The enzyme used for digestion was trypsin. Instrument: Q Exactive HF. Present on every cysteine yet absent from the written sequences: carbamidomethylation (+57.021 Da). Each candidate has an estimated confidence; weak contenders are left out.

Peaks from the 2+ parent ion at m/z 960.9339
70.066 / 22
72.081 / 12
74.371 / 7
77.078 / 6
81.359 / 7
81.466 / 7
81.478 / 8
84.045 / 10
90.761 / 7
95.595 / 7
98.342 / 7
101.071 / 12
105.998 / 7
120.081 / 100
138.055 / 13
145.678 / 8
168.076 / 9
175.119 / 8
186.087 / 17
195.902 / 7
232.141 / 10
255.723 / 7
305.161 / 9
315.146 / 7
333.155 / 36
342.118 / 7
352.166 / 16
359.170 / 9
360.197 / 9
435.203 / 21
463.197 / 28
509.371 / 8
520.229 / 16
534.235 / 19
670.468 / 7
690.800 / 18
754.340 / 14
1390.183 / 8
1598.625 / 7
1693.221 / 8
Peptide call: QGFFAVQQTCPHCQGR (90%)
Modifications: only the fixed ones
Chemical formula: C81H121N27O24S2
Monoisotopic mass: 1919.8519 Da
Matched intensity: 65%
Backbone bonds with an ion: 7 of 15
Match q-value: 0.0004
Precursor neutral mass: 1919.853 Da
Fragment assignments: imm P 70.066 | imm V 72.081 | imm Q-NH3 84.045 | a1 101.071 | imm F 120.081 | b2-H2O 168.076 | y1 175.119 | b2 186.087 | y2 232.141 | a3 305.161 | b3-H2O 315.146 | b3 333.155 | int GFF 352.166 | y3 360.197 | b4-NH3 463.197 | y4 520.229 | b5-NH3 534.235 | y6 754.340